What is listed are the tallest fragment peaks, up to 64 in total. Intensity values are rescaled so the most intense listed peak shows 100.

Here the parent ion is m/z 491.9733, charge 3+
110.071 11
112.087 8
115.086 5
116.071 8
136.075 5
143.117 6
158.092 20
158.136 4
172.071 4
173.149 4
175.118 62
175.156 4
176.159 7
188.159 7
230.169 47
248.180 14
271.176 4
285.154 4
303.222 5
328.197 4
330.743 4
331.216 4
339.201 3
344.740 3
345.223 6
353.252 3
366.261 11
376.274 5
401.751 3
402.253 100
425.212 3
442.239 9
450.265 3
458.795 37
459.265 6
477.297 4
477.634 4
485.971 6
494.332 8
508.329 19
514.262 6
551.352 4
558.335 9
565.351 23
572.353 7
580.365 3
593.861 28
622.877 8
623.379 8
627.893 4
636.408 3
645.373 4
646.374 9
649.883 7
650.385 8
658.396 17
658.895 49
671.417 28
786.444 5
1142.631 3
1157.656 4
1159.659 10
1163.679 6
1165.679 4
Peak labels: 175.118 = y1 +R, 345.223 = y3 +GL, 459.265 = y4 +N, 558.335 = y5 +V, 671.417 = y6 +I, 786.444 = y7 +D, 572.353 = y8^2+ +K[TMT6plex], 331.216 = b1 +[TMT6plex]-T, 344.740 = b2^2+ +K[TMT6plex], 402.253 = b3^2+ +D, 458.795 = b4^2+ +I, 508.329 = b5^2+ +V, 565.351 = b6^2+ +N, 593.861 = b7^2+ +G, 158.092 = y1-17, 271.176 = y2-17, 328.197 = y3-17, 442.239 = y4-17, 303.222 = a1, 485.971 = prec-18^3+, 172.071 = internal NG, 285.154 = internal NGL, 112.087 = imm. R-17, 230.169 = tag ion
Suggested sequence: [TMT6plex]-TK[TMT6plex]DIVNGLR
Match probability: 99%
PTMs: a TMT 6/10/11-plex tag on the N-terminus and a TMT 6/10/11-plex tag on K2
Formula: C59[13C]8H118N16[15N]2O18
Precursor error: -6.8 ppm
Matched intensity: 61%
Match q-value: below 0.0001
Source protein: F-actin-capping protein subunit beta (Capzb, P47757)
Residues: 236-244
Species: Mus musculus
Neutral mass: 1472.898 Da

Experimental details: In terms of species, the sample is from Mus musculus. Affinity purification of biotin-tagged PI3K p110δ from primary mouse CD4+ T cells, compared with control purifications from BirA-only mice, identifies the p110δ interactome. Purifications from unstimulated and TCR-stimulated cells were compared, and the interactome of naïve CD4+ T cells was compared with that of IL-2-expanded T cell blasts. Three independent experiments were TMT10plex-labelled and pooled. Conditions of this sample: material: CD4+ T cell blasts; extract: streptavidin affinity purification; mixed: p110δ-AviTag vs control pull-down, unstimulated vs TCR-stimulated. Proteins were cut into peptides with trypsin. MS instrument: Q Exactive Plus | fragmentation: HCD.